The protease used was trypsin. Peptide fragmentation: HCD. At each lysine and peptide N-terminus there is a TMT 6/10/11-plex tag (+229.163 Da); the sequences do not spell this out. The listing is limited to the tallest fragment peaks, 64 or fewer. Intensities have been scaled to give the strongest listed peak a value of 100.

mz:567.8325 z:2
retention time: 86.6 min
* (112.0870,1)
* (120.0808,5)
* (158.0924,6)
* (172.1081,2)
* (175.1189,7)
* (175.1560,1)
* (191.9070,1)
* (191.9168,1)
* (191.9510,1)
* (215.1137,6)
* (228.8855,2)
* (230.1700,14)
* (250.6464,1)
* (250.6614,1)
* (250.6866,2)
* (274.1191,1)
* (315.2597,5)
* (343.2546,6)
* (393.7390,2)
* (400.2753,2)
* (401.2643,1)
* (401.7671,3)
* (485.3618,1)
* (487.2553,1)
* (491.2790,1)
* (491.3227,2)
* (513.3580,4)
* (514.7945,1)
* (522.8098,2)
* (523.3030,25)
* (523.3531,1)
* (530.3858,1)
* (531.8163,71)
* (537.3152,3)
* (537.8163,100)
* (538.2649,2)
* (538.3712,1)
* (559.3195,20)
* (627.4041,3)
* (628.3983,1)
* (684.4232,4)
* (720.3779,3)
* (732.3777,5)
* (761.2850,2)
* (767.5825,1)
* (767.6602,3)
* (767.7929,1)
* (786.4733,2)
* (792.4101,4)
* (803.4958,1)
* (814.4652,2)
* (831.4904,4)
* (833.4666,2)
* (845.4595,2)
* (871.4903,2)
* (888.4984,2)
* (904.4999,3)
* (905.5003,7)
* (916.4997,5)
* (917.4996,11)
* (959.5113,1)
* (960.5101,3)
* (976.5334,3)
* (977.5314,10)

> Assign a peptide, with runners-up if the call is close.
1. IGINEFGR (strong, 90%)

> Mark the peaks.
112.0870: imm R-NH3
120.0808: imm F
158.0924: y1-NH3
175.1189: y1
215.1137: y2-NH3
230.1700: whole tag
315.2597: a1
343.2546: b1
400.2753: b2
485.3618: a3
513.3580: b3
559.3195: precursor-NH3(2+)
627.4041: b4

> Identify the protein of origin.
Thymidine phosphorylase (deoA, P19663), residues 4 to 11.

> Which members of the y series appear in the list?
y1.

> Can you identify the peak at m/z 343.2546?
The peak at m/z 343.2546 is the ion b1, which here means the first residue (I), charge 1+.